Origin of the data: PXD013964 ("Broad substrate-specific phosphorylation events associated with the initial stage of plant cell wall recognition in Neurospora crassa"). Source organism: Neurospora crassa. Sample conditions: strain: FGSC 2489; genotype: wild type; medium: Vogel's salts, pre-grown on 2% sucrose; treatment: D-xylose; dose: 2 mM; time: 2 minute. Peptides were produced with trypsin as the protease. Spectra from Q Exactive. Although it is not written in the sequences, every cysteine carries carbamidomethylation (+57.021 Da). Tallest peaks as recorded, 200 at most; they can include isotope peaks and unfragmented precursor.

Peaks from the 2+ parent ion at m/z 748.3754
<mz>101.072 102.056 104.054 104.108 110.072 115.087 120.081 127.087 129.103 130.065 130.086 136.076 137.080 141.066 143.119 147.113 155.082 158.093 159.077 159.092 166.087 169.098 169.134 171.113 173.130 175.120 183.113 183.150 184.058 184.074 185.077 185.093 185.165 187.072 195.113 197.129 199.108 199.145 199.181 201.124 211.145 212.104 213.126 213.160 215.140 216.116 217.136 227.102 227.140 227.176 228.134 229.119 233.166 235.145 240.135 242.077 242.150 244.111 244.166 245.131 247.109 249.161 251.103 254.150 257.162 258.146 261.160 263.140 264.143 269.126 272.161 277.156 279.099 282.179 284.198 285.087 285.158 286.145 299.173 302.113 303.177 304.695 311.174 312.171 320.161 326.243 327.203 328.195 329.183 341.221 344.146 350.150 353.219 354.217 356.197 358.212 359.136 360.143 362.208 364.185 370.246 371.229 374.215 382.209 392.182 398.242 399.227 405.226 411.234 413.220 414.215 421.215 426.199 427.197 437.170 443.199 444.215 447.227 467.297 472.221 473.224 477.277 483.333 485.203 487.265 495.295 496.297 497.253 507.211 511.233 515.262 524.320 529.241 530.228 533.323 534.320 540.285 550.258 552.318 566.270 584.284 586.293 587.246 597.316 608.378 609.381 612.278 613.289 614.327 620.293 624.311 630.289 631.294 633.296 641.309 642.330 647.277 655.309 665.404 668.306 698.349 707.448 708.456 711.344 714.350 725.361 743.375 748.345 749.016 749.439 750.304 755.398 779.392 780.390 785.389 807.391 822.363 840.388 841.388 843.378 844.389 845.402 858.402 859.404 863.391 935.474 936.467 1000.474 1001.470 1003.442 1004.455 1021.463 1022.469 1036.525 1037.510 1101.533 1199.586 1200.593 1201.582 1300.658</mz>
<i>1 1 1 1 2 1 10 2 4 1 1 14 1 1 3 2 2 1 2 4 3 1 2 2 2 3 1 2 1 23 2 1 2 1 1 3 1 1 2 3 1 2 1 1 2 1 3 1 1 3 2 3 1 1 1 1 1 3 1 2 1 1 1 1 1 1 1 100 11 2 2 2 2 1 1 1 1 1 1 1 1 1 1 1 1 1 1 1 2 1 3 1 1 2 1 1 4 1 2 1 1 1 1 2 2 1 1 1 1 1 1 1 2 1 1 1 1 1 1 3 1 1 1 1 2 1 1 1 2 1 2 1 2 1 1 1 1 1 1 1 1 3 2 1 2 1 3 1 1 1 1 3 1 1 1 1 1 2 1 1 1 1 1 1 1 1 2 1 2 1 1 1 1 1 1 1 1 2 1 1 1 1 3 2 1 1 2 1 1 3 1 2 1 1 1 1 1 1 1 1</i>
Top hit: TGLGWDLDYIVPF [0.99]
Chemical formula: C73H102N14O20 | Precursor mass error: -2.2 ppm | Matched intensity: 59% | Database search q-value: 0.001 | Species: Neurospora crassa | Peptide ends: one end was not made by the enzyme | Order taken from the database: T1-G2
Fragment matches:
120.08: immonium F
136.08: immonium Y
137.08: immonium Y isotope
141.07: b2-H2O
143.12: internal GL-CO
159.08: b2
159.09: immonium W
166.09: y1
169.13: internal VP-CO
171.11: internal GL
185.17: internal IV-CO
197.13: internal VP
201.12: internal DL-CO
213.16: internal IV
216.12: internal GW-CO
228.13: internal GLG
229.12: internal DL
244.11: internal GW
244.17: a3
245.13: y2-H2O
249.16: internal YI-CO
251.10: internal DY-CO
254.15: b3-H2O
263.14: y2
264.14: y2 isotope
272.16: b3
277.16: internal YI
279.10: internal DY
302.11: internal WD
311.17: b4-H2O
329.18: b4
344.15: internal DLD
359.14: internal GWD
360.14: internal GWD isotope
362.21: y3
392.18: internal LDY
414.22: internal GLGW
472.22: internal LGWD
473.22: internal LGWD isotope
487.27: a5
497.25: b5-H2O
507.21: internal DLDY
515.26: b5
530.23: internal WDLD
612.28: b6-H2O
630.29: b6
631.29: b6 isotope
725.36: b7-H2O
743.38: b7
840.39: b8-H2O
841.39: b8-H2O isotope
858.40: b8
859.40: b8 isotope
1021.46: b9
1022.47: b9 isotope